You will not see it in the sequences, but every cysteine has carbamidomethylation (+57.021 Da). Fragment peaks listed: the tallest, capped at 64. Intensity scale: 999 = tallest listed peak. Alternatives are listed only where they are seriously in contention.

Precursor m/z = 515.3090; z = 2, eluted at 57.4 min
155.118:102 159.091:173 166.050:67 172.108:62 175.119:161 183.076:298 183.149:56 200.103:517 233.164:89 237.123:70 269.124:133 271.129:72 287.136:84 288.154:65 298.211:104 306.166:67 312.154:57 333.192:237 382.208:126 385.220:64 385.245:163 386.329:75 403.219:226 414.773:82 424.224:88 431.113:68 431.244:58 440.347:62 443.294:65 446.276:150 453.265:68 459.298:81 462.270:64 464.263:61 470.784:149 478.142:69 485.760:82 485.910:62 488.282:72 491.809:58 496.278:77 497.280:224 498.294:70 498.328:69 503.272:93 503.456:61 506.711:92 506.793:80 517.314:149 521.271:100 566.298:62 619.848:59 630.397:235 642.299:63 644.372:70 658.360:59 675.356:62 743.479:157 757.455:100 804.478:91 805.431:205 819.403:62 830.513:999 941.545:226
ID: AQSIIALWK [99%]
Theoretical neutral mass: 1028.6019 Da | Precursor error: +1.5 ppm | Matched intensity: 52% | Backbone bonds with an ion: 6 of 8 | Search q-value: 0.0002 | Protein: Oligomerization domain protein (TGME49_240520, A0A125YRY1) | Taxon: Toxoplasma gondii | Neutral mass: 1028.603 Da | Order not fixed by the main ion series: A1-Q2, W8-K9
Identified fragments:
155.118 102 ?
159.091 173 Imm-W
166.050 67 ?
172.108 62 a2
175.119 161 ?
183.076 298 b2-17
183.149 56 ?
200.103 517 b2
233.164 89 ?
237.123 70 ?
269.124 133 b3-18
271.129 72 ?
287.136 84 b3
288.154 65 ?
298.211 104 int. IIA
306.166 67 ?
312.154 57 ?
333.192 237 y2
382.208 126 b4-18
385.220 64 ?
385.245 163 int. SIIA
386.329 75 ?
403.219 226 ?
414.773 82 ?
424.224 88 ?
431.113 68 ?
431.244 58 ?
440.347 62 ?
443.294 65 ?
446.276 150 y3
453.265 68 ?
459.298 81 ?
462.270 64 ?
464.263 61 ?
470.784 149 y8-18^2
478.142 69 ?
485.760 82 ?
485.910 62 ?
488.282 72 ?
491.809 58 ?
496.278 77 b5-17
497.280 224 ?
498.294 70 ?
498.328 69 ?
503.272 93 ?
503.456 61 ?
506.711 92 ?
506.793 80 precursor-17^2
517.314 149 y4
521.271 100 ?
566.298 62 ?
619.848 59 ?
630.397 235 y5
642.299 63 ?
644.372 70 ?
658.360 59 ?
675.356 62 ?
743.479 157 y6
757.455 100 ?
804.478 91 ?
805.431 205 ?
819.403 62 ?
830.513 999 y7
941.545 226 y8-17

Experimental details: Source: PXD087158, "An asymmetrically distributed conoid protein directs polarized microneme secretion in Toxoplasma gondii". organism=Toxoplasma gondii ME49. Enzyme: trypsin.